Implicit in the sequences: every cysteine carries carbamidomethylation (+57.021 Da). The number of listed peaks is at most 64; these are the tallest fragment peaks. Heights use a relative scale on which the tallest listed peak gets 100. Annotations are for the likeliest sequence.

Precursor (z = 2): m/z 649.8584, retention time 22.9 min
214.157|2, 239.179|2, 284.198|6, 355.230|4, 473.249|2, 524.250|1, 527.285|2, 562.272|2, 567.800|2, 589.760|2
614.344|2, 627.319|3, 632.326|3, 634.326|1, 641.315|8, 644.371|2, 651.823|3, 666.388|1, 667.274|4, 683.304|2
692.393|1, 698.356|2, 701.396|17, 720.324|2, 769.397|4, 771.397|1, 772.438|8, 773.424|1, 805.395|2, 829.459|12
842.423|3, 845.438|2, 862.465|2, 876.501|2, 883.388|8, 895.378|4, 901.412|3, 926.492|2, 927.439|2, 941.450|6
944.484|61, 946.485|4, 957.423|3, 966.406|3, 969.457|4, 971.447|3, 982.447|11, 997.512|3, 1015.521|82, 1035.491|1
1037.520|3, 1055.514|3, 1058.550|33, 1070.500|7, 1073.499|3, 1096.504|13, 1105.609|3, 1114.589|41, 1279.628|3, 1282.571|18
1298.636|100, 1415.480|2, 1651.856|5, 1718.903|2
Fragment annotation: y5 at 644.371, y6 at 701.396, y7 at 772.438, y8 at 829.459, y9 at 944.484, y10 at 1015.521, y11 at 1114.589, y12²⁺ at 614.344, b3 at 284.198, b4 at 355.230, b6 at 527.285, b9 at 769.397, y10-H2O at 997.512
Candidate peptides:
1) AIVAN(+0.98)GAGNIIER: 99%
Mods: deamidation on N5
Matched intensity: 44%
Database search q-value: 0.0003
Stretches of unproven order: I10-R13

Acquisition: The sample is from Phytophthora nicotianae. Recorded for this sample: material: zoospore flagella membrane fraction; time: zoospore stage; medium: V8 liquid medium, then 2% water agar for 7 days, zoospores released in water; extract: membrane-enriched (Mem-PER), SDS-PAGE gel band in-gel tryptic digest. Enzymatic digestion was performed using trypsin. The spectra were recorded on timsTOF Pro.